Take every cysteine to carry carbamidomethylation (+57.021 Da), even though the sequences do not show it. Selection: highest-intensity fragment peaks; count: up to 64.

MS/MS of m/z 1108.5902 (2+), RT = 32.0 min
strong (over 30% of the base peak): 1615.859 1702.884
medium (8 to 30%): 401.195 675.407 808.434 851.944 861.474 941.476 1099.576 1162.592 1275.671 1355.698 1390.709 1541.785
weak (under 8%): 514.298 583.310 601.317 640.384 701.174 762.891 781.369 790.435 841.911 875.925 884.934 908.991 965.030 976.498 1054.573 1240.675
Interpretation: TGEILSPKDISVDADGTSLAVK [almost certain, 99%]
Modified residues: none
Molecular formula: C95H162N24O36
Precursor error: +3.4 ppm
Cleavages seen: 11 of 21
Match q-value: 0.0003
Precursor neutral mass: 2215.166 Da
Order not shown by the fragments: T1-E3, P7-K8, S11-V12, G16-K22
Annotation:
675.41	y7
790.44	y8
861.47	y9
976.50	y10
1162.59	y12
1275.67	y13
1390.71	y14
1615.86	y16
808.43	y16^2+
1702.88	y17
851.94	y17^2+
965.03	y19^2+
401.20	b4
601.32	b6
941.48	b9
1054.57	b10
1240.68	b12
1355.70	b13
1541.79	b15
583.31	b6-18
841.91	b17-17^2+
884.93	b18-18^2+
1099.58	p-18^2+

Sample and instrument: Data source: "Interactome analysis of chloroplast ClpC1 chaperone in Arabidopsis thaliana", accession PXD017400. The biological source of the sample is Arabidopsis thaliana. Sample conditions: material: rosette leaf, StrepTactin affinity eluate. Proteolytic enzyme: trypsin. For these measurements the instrument was Q Exactive.